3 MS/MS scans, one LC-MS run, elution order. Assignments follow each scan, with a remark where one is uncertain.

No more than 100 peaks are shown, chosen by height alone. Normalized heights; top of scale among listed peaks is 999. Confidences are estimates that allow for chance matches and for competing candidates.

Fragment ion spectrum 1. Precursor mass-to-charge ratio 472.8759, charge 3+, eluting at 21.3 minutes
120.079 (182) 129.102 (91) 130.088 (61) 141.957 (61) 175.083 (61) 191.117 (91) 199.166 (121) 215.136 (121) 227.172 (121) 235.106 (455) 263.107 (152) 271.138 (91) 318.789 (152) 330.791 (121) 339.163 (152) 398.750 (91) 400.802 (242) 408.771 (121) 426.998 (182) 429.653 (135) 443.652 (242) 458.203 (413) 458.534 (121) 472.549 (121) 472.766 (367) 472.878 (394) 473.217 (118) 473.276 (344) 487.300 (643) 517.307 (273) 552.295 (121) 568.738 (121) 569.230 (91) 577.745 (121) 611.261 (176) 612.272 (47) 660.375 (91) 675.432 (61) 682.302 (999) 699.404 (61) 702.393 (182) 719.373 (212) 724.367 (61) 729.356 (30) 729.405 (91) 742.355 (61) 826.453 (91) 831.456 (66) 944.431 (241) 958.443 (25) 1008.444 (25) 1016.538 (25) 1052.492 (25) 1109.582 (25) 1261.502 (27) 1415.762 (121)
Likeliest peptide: no reliable match

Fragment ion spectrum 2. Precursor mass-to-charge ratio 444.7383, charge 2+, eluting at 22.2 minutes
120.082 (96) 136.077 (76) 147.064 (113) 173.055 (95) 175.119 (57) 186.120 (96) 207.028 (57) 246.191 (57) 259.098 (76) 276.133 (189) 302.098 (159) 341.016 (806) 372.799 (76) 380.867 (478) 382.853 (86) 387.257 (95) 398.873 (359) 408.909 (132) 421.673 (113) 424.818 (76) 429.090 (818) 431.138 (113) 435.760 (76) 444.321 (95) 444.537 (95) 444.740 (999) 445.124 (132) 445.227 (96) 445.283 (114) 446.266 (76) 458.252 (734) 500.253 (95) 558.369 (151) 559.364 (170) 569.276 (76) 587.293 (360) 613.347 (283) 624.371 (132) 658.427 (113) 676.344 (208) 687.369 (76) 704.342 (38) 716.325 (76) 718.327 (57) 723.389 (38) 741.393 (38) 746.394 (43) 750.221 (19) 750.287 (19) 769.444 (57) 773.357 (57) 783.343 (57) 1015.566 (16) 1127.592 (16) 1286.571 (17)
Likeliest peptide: unassigned

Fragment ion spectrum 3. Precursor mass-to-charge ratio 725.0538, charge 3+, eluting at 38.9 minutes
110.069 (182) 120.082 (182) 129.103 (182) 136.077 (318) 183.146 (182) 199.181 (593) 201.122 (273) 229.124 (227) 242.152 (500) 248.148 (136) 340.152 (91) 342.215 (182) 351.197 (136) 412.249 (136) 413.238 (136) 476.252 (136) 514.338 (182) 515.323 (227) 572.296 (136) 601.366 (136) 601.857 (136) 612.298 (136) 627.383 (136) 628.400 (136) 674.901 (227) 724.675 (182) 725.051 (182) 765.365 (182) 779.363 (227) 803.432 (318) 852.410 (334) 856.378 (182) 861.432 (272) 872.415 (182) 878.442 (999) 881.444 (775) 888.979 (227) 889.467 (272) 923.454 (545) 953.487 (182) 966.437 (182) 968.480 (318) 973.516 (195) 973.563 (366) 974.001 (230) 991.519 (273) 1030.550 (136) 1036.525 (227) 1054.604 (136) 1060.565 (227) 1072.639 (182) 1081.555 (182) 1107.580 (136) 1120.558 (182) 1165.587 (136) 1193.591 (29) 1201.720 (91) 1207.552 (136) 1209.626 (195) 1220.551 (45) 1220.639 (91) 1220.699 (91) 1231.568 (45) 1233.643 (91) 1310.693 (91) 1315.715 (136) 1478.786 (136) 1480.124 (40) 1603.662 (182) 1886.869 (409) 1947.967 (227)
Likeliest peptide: IIANPGEYFNYLPHQVLGK, 50%
Peak assignments: immonium H = 110.069; immonium F = 120.082; y1-18 = 129.103; immonium Y = 136.077; a2 = 199.181; b4 = 412.249; prec^3 = 725.051; y15^2 = 881.444; y17^2 = 974.001; y18^2 = 1030.550; y9 = 1054.604; y11 = 1315.715; y12 = 1478.786

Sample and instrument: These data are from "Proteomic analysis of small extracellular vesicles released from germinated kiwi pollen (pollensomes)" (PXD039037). Taxonomy: Actinidia chinensis. Extracellular vesicles (pollensomes) were isolated from the medium of kiwi pollen germinated in vitro and profiled by proteomics. The aim was to characterise the vesicle proteome and its markers such as ALIX homolog. The peptides result from digestion with trypsin. The instrument in this experiment was TripleTOF 6600.